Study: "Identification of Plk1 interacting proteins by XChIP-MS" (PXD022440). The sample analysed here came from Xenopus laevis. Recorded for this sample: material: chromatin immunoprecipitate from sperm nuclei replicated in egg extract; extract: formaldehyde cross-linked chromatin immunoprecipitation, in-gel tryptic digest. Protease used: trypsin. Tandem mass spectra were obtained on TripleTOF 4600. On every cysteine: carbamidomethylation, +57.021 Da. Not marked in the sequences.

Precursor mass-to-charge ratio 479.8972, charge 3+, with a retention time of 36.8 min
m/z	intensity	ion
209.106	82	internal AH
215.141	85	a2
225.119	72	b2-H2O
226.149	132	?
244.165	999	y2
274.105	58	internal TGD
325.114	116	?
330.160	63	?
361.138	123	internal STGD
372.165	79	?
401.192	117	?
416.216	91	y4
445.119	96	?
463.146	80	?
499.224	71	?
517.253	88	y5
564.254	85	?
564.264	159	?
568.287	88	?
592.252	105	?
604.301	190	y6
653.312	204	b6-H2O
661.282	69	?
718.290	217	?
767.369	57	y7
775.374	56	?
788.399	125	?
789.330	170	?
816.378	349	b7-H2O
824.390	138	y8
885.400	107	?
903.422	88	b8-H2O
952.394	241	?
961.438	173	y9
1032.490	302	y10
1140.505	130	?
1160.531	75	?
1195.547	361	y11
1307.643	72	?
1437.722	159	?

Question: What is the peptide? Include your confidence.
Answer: ELYAHGYSTGDPK (confidence 99%)